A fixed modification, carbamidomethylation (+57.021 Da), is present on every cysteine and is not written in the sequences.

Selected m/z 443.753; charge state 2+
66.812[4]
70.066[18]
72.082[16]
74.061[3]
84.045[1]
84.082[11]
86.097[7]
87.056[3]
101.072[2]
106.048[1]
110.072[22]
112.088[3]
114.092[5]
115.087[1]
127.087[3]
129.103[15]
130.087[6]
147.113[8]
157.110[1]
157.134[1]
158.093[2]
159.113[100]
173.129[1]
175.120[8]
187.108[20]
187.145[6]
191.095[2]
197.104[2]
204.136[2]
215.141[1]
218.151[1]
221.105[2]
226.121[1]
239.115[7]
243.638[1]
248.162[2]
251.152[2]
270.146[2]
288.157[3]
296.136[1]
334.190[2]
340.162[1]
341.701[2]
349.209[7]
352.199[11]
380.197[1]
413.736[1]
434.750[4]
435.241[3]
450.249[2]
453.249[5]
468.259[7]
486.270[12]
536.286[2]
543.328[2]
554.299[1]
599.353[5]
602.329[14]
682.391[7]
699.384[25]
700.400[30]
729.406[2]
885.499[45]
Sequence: SVTIHTTK
Est. probability: 0.99
Alternatives: -
Theoretical neutral mass: 885.4920 Da | Backbone bonds with an ion: 6 of 7 | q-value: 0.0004 | From protein: Copper chaperone PCu(A)C (SRIMR7_19130, A0ABY3Z2B7) | Species: Streptomyces rimosus | Observed mass: 885.491 Da | Stretches of unproven order: S1-V2
Peak identities:
- imm. V, 72.08
- imm. T, 74.06
- imm. K-NH3, 84.08
- imm. L/I, 86.10
- imm. H, 110.07
- y1-H2O, 129.10
- y1-NH3, 130.09
- y1, 147.11
- a2, 159.11
- b2, 187.11
- internal-TI-CO, 187.15
- internal-TI, 215.14
- internal-HT-H2O, 221.11
- internal-HT, 239.12
- y4(2+), 243.64
- y2, 248.16
- internal-IH, 251.15
- b3-H2O, 270.15
- b3, 288.16
- internal-TIH-H2O, 334.19
- internal-HTT, 340.16
- y6-H2O(2+), 341.70
- y3, 349.21
- internal-TIH, 352.20
- parent-H2O(2+), 434.75
- parent-NH3(2+), 435.24
- internal-TIHT, 453.25
- y4-H2O, 468.26
- y4, 486.27
- y5, 599.35
- y6-H2O, 682.39
- y6, 700.40

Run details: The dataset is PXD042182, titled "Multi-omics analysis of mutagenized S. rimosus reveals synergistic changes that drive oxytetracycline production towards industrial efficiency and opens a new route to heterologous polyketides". Organism: Streptomyces rimosus subsp. rimosus. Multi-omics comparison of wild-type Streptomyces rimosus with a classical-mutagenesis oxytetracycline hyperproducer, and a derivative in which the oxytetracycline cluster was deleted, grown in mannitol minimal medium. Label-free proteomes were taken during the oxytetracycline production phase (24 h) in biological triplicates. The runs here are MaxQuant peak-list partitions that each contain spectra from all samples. Proteins were digested with trypsin. Data acquired on Q Exactive HF. Peaks come from MaxQuant's processed lists, in which most multiply charged fragments are given as 1+.